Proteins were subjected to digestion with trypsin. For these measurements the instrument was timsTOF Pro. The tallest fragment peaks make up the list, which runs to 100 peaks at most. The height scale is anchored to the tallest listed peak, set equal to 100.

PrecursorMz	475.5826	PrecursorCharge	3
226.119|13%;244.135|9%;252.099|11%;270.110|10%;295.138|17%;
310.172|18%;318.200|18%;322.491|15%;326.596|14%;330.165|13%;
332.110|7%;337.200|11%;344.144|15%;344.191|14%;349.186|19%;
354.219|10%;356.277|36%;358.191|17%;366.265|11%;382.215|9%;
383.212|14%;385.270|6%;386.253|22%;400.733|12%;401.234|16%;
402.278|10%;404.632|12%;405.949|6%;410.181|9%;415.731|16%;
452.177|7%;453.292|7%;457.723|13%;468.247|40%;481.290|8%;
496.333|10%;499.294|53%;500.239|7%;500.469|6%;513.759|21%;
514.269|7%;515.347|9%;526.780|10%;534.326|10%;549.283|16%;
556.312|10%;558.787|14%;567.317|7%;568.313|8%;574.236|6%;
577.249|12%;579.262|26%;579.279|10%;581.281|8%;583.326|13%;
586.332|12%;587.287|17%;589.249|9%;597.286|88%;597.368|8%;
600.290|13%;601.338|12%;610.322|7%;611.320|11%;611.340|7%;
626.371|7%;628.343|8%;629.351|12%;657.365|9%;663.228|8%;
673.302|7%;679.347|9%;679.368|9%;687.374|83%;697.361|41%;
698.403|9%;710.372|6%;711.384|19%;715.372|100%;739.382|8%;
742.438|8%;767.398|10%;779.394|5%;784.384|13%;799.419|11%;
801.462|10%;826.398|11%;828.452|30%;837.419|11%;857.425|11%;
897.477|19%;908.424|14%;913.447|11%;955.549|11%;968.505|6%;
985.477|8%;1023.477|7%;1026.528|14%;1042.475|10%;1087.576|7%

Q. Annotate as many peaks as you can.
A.
310.172	y2
468.247	y4
597.286	y5
710.372	y6
499.294	b4
628.343	b5
715.372	b6
358.191	b6(2+)
828.452	b7
579.279	y5-H2O
779.394	y7-H2O
908.424	y8-H2O
1023.477	y9-H2O
366.265	b3-H2O
481.290	b4-H2O
610.322	b5-H2O
611.320	b5-NH3
697.361	b6-H2O
349.186	b6-H2O(2+)
1026.528	b9-H2O
513.759	b9-H2O(2+)
549.283	b10-H2O(2+)
356.277	a3
687.374	a6
330.165	int ESI
332.110	int DES
344.144	int VDE

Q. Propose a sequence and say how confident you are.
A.
- RKVDESIESAYK [high, 99%]